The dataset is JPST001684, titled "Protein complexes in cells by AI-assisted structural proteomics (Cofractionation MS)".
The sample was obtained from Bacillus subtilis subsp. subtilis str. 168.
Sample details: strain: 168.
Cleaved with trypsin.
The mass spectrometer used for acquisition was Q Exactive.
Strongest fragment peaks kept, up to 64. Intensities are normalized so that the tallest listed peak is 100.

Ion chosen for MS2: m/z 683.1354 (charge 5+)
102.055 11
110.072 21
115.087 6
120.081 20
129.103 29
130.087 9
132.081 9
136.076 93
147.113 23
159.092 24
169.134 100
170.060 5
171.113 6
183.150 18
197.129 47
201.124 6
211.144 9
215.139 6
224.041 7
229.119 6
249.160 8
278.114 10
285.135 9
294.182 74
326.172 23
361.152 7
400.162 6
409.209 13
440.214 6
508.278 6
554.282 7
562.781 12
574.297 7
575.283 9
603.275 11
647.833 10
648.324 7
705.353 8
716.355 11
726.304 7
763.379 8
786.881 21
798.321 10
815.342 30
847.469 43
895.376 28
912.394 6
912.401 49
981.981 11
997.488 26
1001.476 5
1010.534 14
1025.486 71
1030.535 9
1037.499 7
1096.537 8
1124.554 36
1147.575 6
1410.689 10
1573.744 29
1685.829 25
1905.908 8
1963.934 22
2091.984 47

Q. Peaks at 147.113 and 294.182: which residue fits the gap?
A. It works out to 147.069, which fits phenylalanine (F) (residue mass 147.068).

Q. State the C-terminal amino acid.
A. Lysine, i.e. K.

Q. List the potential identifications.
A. {"WFTHNEPIVPVEGGYLYDFHYPNKVDFK": "almost certain"}

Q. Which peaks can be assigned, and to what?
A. internal-VP-CO (169.134), imm Y (136.076), y(2) (294.182), b(8) (1025.486), b(7) (912.401), internal-VP (197.129), y(17) (2091.984), y(7) (847.469), b(9) (1124.554), b(6) (815.342), y(1)-H2O (129.103), b(7)-NH3 (895.376), a(8) (997.488), y(13) (1685.829), imm W (159.092), y(1) (147.113), internal-PVE (326.172), imm H (110.072), y(12)^2 (786.881), imm F (120.081), internal-PI-CO (183.150), y(8) (1010.534), y(3) (409.209), b(9)^2 (562.781), y(16)^2 (981.981), imm E (102.055), b(12)-H2O^2 (716.355), internal-PVEGGY (603.275), y(10)^2 (647.833), internal-GGY (278.114), b(6)-NH3 (798.321), internal-FH (285.135), internal-PI (211.144), y(1)-NH3 (130.087), y(19)^3 (763.379), y(11)^2 (705.353), y(15) (1905.908), y(17)-H2O^2 (1037.499), y(9)^2 (574.297), internal-DFH (400.162), internal-VE-CO (201.124), y(4) (508.278), internal-VE (229.119), internal-PVEGG (440.214)

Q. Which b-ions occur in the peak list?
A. b6, b7, b8 and b9.